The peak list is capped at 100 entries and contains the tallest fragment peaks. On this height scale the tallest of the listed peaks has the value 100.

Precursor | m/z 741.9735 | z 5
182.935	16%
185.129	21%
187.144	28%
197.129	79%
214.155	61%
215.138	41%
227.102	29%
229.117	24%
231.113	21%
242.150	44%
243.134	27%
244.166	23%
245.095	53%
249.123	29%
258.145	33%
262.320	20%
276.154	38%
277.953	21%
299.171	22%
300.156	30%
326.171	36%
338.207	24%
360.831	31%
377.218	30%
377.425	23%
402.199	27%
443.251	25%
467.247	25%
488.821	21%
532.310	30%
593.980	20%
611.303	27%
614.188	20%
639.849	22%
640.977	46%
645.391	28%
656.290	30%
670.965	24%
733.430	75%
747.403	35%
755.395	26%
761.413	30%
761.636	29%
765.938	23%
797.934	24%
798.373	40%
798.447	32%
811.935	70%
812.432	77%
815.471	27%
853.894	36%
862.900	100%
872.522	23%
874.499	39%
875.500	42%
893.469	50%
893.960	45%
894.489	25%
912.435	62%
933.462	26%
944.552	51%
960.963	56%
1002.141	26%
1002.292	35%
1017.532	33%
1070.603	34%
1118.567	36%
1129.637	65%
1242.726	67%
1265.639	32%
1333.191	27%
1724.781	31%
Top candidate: LAGYKDVKPM(+15.99)VFSGLYPVESNEFEDLRESLEK (good)
Mods: oxidation on M10; Chemical formula: C167H257N39O54S; Theoretical neutral mass: 3704.8284 Da; Protein match: Elongation factor 4 (lepA, Q8KCH0); Residues: 293-324; Precursor neutral mass: 3704.831 Da
What each peak is: 185.129 (b_2), 214.155 (a_3), 242.150 (b_3), 258.145 (y_2-H2O), 276.154 (y_2), 326.171 (PVE internal), 640.977 (y_16³⁺), 656.290 (PVESNE internal), 747.403 (b_7), 755.395 (b_14²⁺), 761.413 (y_6), 798.373 (y_13²⁺), 811.935 (b_15²⁺), 812.432 (b_15²⁺ 13C), 853.894 (y_14-H2O²⁺), 862.900 (y_14²⁺), 874.499 (y_7), 875.500 (b_8), 893.469 (b_16²⁺), 912.435 (y_15²⁺), 960.963 (y_16²⁺), 1118.567 (y_9), 1265.639 (y_10), 1724.781 (y_14)
Probably mixed in: QIIGQWLLGNTLK (2+), giving 532.310 (y_5), 645.391 (y_6), 944.552 (y_8), 1129.637 (y_10), 1242.726 (y_11)

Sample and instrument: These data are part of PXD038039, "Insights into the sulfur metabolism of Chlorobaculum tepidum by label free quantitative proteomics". Organism: Chlorobaculum tepidum TLS. Experimental condition: material: whole cell lysate; time: 40 hours post incubation. Enzyme: trypsin. The spectra were recorded with HCD fragmentation.